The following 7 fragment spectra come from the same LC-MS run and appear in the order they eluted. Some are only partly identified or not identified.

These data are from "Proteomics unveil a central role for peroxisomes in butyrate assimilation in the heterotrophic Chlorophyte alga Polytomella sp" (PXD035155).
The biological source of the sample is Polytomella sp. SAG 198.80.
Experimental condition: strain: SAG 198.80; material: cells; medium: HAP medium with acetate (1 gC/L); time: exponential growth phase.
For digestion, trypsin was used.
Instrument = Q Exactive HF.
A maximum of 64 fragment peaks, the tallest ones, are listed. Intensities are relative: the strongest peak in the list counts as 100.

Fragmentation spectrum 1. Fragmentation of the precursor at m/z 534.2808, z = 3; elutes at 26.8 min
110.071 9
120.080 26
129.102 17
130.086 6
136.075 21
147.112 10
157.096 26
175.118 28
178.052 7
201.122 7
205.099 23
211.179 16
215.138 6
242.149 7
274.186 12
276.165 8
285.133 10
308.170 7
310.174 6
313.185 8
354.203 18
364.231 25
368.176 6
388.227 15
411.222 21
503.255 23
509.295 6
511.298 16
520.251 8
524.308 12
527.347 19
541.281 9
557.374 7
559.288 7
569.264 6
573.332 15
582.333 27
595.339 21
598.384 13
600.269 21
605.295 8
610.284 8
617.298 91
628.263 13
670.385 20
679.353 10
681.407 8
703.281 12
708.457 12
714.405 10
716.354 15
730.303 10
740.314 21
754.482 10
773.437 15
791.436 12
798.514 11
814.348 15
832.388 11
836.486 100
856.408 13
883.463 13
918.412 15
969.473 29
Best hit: LLHFAVSDVNDNVR as its M+2 isotope
Probability: 0.99
Could also be: none found
PTMs: none
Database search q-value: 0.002
Order not fixed by the main ion series: L1-H3, S7-D8
Peak labels:
- imm(H), 110.071
- imm(F), 120.080
- y1, 175.118
- y2, 274.186
- b3, 364.231
- y3, 388.227
- y4, 503.255
- b4, 511.298
- b5, 582.333
- y5-NH3, 600.269
- y5, 617.298
- b6, 681.407
- b8, 883.463
- y8, 918.412

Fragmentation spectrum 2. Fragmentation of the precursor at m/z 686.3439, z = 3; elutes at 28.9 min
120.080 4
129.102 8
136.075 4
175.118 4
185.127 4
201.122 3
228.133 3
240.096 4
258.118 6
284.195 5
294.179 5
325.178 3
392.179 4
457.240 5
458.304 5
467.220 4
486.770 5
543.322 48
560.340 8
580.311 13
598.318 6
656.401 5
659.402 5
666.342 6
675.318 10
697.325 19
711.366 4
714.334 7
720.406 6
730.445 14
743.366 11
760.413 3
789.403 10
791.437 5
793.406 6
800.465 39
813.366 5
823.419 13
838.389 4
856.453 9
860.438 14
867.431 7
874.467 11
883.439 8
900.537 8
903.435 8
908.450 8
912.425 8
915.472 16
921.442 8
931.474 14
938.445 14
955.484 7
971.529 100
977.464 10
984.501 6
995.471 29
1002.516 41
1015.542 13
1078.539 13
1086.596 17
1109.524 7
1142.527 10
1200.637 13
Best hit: EQLNIQEAQSDGSLPLSAR as its M+1 isotope
Probability: 0.60
Could also be: EQLNIQ(+0.98)EAQSDGSLPLSAR [0.15]; EQLNIQEAQ(+0.98)SDGSLPLSAR [0.10]
Peak labels, assuming the first:
- y1, 175.118
- b2-H2O, 240.096
- b4-H2O, 467.220
- y5, 543.322
- b5-H2O, 580.311
- b5, 598.318
- y6, 656.401
- y8, 800.465
- b7-NH3, 838.389
- b8-H2O, 908.450
- y9, 915.472
- y18-NH3++, 955.484
- y10-H2O, 984.501
- y10, 1002.516

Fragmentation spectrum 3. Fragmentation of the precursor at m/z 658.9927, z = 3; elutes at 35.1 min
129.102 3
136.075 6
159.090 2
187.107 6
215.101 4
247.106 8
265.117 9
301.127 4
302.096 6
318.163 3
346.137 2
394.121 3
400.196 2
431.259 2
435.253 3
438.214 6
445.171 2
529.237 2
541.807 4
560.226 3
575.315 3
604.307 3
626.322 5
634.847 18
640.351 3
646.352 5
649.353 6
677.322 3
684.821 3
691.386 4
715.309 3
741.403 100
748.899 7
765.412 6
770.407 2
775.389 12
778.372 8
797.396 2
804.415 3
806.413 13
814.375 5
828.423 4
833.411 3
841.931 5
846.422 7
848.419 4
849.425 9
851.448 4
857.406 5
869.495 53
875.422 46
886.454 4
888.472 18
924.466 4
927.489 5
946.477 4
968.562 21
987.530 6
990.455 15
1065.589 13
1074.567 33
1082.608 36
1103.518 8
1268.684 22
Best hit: EYADDIWNVKPC(+71.04)RPVV
Probability: 0.70
Could also be: none found
Peak labels:
- imm(Y), 136.075
- imm(W), 159.090
- a2, 265.117
- internal-WN, 301.127
- internal-ADD, 302.096
- b3-H2O, 346.137
- internal-WNV, 400.196
- y7++, 435.253
- internal-DIWN, 529.237
- y9++, 541.807
- y10++, 634.847
- y11++, 691.386
- y6, 741.403
- y12++, 748.899
- y13++, 806.413
- y14-NH3++, 833.411
- y14++, 841.931
- y7, 869.495
- y8, 968.562
- y9-NH3, 1065.589
- y9, 1082.608
- y10, 1268.684

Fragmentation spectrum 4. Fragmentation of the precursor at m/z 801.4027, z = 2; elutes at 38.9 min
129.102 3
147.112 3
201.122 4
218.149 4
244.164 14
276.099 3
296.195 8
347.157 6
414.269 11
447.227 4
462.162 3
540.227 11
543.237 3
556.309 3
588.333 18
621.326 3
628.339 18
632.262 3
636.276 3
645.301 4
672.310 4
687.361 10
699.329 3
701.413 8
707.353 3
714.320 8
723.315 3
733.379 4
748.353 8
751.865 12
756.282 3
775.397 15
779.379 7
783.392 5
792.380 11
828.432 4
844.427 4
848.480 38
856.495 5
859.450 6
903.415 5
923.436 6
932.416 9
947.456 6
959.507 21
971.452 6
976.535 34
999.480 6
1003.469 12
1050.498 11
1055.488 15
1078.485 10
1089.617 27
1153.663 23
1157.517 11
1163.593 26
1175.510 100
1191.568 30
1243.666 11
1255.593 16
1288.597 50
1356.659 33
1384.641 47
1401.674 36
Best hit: VTLLGDATYVAEEAK plus a sodium ion in place of a proton (+21.982 Da), site not determined
Probability: 0.90
Could also be: none found
Peak labels:
- y1-H2O, 129.102
- y1, 147.112
- b2, 201.122
- y2, 218.149
- b3-H2O, 296.195
- y14++, 751.865
- y8, 932.416
- y9, 1003.469
- y11-H2O, 1157.517
- y11, 1175.510
- b12, 1255.593
- y12, 1288.597
- a13, 1356.659
- b13, 1384.641
- y13, 1401.674

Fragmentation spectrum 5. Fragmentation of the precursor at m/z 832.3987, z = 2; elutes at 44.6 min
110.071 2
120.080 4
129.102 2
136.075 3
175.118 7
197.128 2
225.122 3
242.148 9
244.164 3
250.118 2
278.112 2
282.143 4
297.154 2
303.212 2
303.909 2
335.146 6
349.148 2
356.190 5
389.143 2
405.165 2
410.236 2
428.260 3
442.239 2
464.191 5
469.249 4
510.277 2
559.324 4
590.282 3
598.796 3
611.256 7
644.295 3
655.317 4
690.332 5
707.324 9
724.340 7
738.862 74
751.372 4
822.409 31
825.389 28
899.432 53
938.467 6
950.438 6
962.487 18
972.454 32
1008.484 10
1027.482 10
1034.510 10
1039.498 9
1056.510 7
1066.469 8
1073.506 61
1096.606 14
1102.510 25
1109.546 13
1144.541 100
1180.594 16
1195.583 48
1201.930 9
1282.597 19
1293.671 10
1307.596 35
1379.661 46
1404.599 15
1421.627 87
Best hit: LQNYATFTLFEC(+57.02)R as its M+1 isotope
Probability: 0.99
Could also be: none found
PTMs: carbamidomethylation on C12
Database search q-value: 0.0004
Order not fixed by the main ion series: L1-Q2
Peak labels:
- imm(F), 120.080
- imm(Y), 136.075
- y1, 175.118
- b2-NH3, 225.122
- b2, 242.148
- internal-NY-CO, 250.118
- internal-NY, 278.112
- y2, 335.146
- internal-NYA, 349.148
- b3, 356.190
- y3, 464.191
- b5, 590.282
- y4, 611.256
- y5-NH3, 707.324
- y5, 724.340
- y6, 825.389
- y7, 972.454
- b9-H2O, 1034.510
- y8, 1073.506
- y9, 1144.541
- y10, 1307.596
- y11-NH3, 1404.599
- y11, 1421.627

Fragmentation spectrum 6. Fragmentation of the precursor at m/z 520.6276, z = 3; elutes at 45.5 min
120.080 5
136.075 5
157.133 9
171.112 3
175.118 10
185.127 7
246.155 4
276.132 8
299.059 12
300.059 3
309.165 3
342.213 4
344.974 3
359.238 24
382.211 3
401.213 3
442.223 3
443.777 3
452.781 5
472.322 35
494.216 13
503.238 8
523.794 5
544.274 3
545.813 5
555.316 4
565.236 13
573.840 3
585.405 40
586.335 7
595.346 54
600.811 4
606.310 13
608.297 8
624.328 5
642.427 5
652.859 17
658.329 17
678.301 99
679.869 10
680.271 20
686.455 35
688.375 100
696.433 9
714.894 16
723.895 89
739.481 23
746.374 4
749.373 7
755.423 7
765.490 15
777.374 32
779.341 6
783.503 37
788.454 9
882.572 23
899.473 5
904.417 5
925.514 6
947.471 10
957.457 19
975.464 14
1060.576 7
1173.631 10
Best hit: LAADVADVPTLIIAR and a sodium ion in place of a proton (+21.982 Da), position not fixed by the fragments
Probability: 0.90
Could also be: none found
Peak labels:
- a2, 157.133
- internal-VA, 171.112
- y1, 175.118
- b2, 185.127
- y2, 246.155
- y3-NH3, 342.213
- y3, 359.238
- y4, 472.322
- y10++, 545.813
- y5, 585.405
- y11++, 595.346
- y12++, 652.859
- b7, 678.301
- y13-NH3++, 679.869
- y6, 686.455
- y13++, 688.375
- y14-H2O++, 714.894
- y14++, 723.895
- a8, 749.373
- y7-H2O, 765.490
- b8, 777.374
- y7, 783.503
- y8, 882.572
- a10, 947.471
- b10-H2O, 957.457
- b10, 975.464

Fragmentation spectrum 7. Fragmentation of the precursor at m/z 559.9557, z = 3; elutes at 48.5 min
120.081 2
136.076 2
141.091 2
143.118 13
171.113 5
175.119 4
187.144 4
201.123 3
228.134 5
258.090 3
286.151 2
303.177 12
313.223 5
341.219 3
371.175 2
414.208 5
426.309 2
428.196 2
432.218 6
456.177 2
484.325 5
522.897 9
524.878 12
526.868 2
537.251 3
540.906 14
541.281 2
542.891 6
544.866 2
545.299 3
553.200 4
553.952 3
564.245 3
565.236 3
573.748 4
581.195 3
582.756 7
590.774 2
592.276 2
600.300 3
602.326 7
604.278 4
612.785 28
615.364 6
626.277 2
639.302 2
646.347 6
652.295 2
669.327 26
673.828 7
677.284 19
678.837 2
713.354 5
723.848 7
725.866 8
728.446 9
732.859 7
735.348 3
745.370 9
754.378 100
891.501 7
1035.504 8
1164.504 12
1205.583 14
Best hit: GLGIIPC(+57.02)IGETLEQR + a sodium ion in place of a proton (+21.982 Da) (site open)
Probability: 0.90
Could also be: none found
Peak labels:
- a2, 143.118
- b2, 171.113
- y1, 175.119
- b3, 228.134
- internal-PC(+57.02), 258.090
- y2-NH3, 286.151
- y2, 303.177
- a4, 313.223
- b4, 341.219
- internal-IPC(+57.02), 371.175
- y3-H2O, 414.208
- internal-PC(+57.02)IG, 428.196
- y3, 432.218
- y4, 545.299
- precursor-H2O+++, 553.952
- y10-NH3++, 604.278
- y10++, 612.785
- y5, 646.347
- y11++, 669.327
- y12++, 725.866
- y13-H2O++, 745.370
- y13++, 754.378